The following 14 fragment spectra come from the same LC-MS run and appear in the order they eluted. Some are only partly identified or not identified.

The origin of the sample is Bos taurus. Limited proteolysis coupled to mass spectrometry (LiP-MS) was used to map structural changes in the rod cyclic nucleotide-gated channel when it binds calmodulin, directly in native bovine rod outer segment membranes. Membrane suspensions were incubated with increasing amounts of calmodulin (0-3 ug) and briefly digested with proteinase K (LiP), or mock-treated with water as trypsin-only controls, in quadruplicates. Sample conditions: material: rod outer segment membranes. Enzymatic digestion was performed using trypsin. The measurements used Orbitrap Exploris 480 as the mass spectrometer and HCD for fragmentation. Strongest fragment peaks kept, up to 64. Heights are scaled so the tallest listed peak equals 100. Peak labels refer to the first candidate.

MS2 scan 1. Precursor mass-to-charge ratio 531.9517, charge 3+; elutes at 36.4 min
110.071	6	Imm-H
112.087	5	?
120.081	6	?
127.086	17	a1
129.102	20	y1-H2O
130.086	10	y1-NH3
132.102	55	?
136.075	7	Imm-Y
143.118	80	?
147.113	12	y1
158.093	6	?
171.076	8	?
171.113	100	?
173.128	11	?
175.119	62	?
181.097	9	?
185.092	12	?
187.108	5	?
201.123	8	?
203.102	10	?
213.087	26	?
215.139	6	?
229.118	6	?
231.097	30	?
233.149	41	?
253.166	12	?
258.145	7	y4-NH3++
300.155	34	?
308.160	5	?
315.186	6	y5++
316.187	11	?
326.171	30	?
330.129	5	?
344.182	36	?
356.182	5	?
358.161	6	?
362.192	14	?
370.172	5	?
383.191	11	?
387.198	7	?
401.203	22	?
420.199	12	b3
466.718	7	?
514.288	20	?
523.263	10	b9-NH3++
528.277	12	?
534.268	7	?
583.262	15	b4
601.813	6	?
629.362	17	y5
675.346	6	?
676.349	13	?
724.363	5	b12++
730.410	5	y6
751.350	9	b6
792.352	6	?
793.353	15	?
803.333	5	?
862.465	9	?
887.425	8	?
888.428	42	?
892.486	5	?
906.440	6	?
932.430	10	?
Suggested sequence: [Carbamidomethyl]-PHQYPALTPEQKK
Match probability: 0.50
Competing matches: PH[Carbamidomethyl]QYPALTPEQKK, 0.25
The peaks do not settle the modification site.

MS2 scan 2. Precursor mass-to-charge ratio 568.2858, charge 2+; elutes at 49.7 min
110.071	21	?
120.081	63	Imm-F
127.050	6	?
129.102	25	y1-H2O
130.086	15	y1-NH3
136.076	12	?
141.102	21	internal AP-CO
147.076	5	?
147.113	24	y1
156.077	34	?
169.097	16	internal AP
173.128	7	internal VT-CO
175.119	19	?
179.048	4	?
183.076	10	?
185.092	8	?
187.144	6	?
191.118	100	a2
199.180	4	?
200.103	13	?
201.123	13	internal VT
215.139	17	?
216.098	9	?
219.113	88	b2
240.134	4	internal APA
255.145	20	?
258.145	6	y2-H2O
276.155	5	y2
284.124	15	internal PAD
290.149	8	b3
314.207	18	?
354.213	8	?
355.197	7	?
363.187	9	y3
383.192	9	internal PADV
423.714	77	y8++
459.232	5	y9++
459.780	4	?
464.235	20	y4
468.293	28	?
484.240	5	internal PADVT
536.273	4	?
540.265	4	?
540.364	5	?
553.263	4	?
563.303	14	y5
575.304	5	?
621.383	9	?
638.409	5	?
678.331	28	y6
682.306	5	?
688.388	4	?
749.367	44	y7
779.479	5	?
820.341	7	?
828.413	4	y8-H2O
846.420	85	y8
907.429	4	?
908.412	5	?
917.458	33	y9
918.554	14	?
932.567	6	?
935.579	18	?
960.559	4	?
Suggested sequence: AFAPADVTSEK
Match probability: 0.99
Share of listed intensity explained: 67%

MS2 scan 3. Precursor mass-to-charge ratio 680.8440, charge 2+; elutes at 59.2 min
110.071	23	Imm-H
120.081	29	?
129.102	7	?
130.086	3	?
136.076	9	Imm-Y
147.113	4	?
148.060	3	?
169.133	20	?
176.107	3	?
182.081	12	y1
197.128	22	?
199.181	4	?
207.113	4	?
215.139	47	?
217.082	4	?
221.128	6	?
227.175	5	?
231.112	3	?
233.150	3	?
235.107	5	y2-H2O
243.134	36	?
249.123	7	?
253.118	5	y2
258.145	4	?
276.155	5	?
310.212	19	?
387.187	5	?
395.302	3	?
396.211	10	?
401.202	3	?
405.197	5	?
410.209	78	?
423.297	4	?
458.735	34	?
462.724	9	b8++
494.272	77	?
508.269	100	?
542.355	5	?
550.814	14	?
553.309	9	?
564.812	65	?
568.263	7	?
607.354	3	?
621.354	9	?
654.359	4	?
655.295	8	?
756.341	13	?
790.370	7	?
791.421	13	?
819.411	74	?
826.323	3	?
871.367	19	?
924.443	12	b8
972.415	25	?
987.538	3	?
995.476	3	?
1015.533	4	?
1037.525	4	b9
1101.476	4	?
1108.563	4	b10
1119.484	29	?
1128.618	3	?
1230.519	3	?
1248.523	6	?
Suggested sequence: KHEAIETDIAAY
Match probability: 0.35

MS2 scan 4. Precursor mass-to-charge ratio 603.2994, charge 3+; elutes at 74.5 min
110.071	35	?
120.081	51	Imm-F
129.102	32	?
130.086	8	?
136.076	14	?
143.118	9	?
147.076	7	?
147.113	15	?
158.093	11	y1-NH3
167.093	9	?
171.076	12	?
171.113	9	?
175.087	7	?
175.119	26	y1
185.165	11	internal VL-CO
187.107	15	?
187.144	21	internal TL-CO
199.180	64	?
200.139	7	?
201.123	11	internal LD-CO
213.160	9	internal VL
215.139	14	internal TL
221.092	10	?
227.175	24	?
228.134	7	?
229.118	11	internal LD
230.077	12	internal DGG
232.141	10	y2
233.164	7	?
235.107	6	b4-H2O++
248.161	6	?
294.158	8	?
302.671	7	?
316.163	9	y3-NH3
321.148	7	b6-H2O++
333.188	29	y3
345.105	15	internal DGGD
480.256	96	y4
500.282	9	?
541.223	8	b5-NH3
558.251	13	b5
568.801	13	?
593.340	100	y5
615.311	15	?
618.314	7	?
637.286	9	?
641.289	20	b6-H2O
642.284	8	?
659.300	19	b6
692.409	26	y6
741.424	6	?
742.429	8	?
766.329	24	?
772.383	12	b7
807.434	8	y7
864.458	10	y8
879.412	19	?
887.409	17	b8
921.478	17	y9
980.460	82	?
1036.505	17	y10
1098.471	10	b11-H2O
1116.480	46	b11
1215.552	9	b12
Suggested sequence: KDENATLDGGDVLFTGR
Match probability: 0.99
Share of listed intensity explained: 57%

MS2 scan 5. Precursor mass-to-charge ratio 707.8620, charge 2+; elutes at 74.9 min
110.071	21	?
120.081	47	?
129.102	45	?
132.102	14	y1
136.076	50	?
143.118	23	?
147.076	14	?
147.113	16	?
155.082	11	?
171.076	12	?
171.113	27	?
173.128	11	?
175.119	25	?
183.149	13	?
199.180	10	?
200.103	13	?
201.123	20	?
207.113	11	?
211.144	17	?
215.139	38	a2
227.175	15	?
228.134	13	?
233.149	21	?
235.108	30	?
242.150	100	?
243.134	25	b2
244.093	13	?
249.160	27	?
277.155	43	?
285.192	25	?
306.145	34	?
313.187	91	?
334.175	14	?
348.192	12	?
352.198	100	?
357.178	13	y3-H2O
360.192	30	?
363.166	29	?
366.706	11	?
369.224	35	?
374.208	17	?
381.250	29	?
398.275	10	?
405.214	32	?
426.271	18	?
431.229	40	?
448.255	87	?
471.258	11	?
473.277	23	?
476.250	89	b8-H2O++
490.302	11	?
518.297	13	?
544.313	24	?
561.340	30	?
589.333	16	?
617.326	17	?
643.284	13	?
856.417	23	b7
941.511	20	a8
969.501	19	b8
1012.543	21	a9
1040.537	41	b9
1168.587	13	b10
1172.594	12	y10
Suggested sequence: LEVERDNLAQDL
Match probability: 0.99
Share of listed intensity explained: 19%

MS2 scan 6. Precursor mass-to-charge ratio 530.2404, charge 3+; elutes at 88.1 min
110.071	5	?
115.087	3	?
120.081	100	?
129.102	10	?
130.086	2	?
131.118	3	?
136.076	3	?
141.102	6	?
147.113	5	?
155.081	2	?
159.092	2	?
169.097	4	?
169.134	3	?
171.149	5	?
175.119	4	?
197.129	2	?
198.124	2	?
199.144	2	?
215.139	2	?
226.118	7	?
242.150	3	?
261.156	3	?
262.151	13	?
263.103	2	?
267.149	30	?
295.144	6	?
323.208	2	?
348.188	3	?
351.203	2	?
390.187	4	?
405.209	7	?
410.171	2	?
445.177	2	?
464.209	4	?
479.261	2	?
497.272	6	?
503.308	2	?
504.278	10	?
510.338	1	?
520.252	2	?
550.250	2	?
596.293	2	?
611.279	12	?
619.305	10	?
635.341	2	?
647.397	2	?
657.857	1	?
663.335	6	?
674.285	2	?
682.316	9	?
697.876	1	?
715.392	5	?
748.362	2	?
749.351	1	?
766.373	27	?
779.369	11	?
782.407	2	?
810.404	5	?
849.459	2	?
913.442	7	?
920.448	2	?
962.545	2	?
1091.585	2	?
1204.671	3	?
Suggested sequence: unassigned

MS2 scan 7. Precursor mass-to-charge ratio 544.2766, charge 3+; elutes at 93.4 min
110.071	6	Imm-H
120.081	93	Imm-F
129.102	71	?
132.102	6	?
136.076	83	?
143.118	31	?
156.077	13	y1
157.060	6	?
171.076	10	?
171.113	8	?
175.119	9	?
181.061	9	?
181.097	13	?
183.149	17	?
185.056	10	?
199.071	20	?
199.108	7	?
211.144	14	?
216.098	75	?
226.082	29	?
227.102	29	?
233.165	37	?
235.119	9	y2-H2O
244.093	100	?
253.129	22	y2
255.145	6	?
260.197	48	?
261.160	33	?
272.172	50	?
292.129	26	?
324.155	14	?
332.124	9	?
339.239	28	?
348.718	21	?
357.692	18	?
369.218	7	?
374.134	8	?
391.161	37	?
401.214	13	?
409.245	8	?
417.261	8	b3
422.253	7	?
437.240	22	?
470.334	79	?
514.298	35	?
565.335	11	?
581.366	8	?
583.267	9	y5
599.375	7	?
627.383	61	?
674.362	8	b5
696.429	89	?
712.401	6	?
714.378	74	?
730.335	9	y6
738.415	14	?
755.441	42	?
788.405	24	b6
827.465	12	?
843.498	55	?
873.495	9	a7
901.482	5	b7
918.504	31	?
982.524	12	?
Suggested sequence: RFIQENIFGIC[Carbamidomethyl]PH
Match probability: 0.85
Share of listed intensity explained: 13%

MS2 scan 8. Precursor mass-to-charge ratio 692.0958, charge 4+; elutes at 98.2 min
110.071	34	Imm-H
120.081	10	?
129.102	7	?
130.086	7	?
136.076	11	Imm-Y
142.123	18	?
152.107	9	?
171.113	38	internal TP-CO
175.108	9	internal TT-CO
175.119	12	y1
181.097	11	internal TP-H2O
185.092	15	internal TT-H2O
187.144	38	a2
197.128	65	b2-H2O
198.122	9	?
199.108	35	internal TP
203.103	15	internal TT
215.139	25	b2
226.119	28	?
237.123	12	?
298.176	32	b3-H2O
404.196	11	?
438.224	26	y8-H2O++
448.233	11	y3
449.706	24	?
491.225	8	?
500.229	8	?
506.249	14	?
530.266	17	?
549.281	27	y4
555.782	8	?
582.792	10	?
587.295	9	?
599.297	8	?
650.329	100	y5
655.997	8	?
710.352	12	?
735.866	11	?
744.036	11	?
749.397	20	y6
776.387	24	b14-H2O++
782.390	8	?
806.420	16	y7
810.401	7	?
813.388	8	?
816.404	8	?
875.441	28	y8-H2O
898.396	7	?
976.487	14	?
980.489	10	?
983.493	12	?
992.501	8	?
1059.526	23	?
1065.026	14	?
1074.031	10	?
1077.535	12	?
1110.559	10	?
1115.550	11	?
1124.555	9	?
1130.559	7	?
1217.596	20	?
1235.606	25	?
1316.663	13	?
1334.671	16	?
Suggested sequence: LTTPTYGDLNH[Carbamidomethyl]LVSATMSGVTTC[Carbamidomethyl]LR
Match probability: 0.20
Competing matches: LTTPTYGDLNHLVSATM[Carbamidomethyl]SGVTTC[Carbamidomethyl]LR, 0.05
The peaks do not settle the modification site.

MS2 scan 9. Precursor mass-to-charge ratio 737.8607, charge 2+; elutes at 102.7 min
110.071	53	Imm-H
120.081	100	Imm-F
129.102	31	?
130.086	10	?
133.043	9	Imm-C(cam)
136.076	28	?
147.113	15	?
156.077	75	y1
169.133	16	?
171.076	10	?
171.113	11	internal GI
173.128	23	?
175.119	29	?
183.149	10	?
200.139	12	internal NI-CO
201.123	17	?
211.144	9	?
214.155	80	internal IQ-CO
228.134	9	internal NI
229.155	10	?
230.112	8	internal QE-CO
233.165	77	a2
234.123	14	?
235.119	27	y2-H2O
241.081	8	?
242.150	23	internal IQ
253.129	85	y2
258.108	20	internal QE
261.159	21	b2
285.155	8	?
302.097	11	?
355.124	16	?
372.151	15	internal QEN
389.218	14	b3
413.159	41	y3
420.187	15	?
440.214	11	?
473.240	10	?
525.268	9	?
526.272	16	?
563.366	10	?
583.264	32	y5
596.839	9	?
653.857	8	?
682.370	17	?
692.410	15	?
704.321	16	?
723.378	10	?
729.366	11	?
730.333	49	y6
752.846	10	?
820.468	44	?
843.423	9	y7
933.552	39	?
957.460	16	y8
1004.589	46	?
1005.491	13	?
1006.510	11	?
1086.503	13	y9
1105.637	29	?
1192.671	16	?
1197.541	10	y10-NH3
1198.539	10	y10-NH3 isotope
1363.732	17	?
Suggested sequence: FIQENIFGIC[Carbamidomethyl]PH
Match probability: 0.99
Share of listed intensity explained: 56%

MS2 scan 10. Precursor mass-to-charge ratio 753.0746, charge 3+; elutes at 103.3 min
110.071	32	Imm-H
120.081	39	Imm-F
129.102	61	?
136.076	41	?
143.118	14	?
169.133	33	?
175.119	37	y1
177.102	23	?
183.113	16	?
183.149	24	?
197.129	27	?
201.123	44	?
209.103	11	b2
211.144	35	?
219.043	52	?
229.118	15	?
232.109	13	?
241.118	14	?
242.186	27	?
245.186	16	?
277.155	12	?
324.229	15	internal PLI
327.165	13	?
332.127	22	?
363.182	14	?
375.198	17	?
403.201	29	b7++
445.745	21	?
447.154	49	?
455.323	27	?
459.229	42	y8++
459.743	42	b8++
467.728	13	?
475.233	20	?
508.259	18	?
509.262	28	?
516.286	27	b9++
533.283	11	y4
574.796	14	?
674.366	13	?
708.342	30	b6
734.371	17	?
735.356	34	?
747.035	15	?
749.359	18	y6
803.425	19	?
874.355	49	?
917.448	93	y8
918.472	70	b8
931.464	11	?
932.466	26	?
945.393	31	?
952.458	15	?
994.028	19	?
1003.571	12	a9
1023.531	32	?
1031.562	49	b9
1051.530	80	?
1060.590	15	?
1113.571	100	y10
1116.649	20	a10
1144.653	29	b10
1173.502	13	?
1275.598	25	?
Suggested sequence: AHVREDPLIIPVPASENPFR
Match probability: 0.99
Share of listed intensity explained: 38%

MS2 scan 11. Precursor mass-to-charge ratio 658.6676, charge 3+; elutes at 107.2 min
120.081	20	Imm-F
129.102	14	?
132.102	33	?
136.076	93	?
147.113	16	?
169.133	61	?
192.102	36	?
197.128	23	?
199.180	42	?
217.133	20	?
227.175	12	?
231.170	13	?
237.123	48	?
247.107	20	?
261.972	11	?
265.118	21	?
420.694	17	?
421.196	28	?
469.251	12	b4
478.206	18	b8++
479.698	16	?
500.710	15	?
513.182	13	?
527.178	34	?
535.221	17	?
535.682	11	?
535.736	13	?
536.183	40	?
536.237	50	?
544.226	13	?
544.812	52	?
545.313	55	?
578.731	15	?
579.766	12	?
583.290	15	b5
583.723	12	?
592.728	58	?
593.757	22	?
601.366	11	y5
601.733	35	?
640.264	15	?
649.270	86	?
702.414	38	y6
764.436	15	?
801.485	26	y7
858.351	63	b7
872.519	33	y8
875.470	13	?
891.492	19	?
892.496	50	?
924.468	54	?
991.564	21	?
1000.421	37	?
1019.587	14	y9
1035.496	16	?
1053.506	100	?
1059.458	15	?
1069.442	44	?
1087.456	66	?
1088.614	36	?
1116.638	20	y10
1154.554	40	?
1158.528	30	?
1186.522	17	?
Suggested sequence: [Carbamidomethyl]-RPSANC[Carbamidomethyl]DPFAVTEALIR
Match probability: 0.35

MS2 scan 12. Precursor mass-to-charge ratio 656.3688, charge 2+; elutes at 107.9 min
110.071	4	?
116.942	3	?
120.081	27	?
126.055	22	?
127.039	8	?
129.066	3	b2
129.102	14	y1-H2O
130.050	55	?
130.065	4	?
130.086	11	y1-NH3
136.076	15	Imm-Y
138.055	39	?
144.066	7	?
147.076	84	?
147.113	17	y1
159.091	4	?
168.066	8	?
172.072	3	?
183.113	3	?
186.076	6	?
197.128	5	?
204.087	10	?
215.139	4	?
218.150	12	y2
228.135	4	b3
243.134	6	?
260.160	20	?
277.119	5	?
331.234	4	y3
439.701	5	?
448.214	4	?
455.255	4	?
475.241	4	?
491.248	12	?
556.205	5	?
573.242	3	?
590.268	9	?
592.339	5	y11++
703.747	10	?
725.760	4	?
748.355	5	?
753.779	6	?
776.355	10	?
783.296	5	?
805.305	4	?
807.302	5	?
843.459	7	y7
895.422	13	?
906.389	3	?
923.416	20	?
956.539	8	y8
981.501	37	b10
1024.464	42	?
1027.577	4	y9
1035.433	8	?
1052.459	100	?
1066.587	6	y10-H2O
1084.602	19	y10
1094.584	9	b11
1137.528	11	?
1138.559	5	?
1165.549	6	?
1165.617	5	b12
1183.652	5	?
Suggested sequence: GAVGALLVYDIAK with a sodium ion in place of a proton (+21.982 Da) (unlocalised)
Match probability: 0.90

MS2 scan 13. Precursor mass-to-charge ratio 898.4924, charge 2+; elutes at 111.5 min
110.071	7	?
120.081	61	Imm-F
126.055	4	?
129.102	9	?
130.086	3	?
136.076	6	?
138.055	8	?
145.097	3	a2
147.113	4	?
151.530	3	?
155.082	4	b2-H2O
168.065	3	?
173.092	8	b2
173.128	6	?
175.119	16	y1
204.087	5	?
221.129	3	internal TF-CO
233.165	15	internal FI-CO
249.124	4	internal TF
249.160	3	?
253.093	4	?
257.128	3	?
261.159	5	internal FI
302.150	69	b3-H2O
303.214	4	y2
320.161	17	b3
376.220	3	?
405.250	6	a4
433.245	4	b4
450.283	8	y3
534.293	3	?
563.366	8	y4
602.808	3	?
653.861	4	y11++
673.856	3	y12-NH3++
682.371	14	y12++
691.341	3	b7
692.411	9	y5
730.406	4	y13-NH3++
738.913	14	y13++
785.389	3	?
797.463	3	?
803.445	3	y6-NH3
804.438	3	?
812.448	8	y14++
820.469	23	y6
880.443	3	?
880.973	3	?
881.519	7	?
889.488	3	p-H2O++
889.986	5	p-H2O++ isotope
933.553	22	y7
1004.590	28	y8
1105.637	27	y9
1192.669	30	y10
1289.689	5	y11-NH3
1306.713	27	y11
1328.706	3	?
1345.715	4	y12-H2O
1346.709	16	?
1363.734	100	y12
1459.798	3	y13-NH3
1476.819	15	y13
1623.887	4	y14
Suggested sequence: ATFIGNSTAIQELFKR
Match probability: 0.99
Share of listed intensity explained: 83%

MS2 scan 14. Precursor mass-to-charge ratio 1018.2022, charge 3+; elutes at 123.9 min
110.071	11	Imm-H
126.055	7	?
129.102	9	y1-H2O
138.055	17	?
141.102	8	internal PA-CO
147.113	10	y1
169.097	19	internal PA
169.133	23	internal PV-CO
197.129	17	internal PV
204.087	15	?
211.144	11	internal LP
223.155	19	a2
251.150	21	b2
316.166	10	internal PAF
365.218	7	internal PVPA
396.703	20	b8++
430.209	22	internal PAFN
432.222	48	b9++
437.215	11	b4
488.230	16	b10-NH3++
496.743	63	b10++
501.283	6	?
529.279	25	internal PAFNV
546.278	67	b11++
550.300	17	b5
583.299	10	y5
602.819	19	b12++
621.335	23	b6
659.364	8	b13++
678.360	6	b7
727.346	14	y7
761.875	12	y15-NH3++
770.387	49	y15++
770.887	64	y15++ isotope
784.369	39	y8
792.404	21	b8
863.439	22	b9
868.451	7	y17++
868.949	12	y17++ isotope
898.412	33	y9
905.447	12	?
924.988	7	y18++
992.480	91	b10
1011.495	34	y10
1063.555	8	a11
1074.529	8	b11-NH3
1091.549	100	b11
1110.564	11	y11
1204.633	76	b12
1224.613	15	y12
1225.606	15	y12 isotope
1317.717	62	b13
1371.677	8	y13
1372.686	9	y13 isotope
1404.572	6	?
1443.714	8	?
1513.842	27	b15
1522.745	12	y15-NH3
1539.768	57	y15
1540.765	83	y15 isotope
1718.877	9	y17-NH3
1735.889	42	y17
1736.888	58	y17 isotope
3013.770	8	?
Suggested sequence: HIADLAGNAEVILPVPAFNVINGGSH[Carbamidomethyl]AGNK
Match probability: 0.70